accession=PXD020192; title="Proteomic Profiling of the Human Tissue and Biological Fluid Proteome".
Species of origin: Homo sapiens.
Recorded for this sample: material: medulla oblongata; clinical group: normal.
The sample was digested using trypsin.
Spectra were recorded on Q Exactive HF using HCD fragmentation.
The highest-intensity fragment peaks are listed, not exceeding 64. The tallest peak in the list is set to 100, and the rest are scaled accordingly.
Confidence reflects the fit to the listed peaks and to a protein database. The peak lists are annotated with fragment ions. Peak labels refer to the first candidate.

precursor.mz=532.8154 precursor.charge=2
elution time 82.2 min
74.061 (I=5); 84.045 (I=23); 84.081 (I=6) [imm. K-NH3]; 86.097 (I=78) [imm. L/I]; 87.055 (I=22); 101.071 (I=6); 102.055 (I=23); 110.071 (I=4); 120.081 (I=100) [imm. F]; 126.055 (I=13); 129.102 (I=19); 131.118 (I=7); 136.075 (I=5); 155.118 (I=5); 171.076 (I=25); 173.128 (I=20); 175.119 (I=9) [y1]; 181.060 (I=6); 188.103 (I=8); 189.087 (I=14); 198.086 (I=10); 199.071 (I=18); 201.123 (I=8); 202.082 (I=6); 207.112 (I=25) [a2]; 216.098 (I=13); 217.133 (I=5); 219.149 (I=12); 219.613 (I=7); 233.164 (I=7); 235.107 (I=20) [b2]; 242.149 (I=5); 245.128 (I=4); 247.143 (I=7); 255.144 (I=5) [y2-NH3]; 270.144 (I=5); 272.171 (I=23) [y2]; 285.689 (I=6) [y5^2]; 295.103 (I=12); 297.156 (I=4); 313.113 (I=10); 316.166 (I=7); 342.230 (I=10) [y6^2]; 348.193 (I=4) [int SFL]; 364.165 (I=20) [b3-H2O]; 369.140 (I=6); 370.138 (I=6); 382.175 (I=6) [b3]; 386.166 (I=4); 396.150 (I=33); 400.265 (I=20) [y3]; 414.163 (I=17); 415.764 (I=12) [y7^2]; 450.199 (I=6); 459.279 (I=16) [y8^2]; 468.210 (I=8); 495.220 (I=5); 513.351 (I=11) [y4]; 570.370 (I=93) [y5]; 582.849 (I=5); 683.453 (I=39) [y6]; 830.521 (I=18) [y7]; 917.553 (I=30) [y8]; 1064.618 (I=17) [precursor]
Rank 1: FSFLGLKPR [confident]
Mods: none; Calculated mass: 1063.6179 Da; Error: -1.5 ppm; Explained intensity: 57%; Backbone bonds with an ion: 8 of 8; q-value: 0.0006; Protein: SH3 domain-binding glutamic acid-rich-like protein 2 (SH3BGRL2, Q9UJC5); Position in protein: 92-100; Observed mass: 1063.616 Da; Peptide ends: one end was not made by the enzyme; Order not fixed by the main ion series: none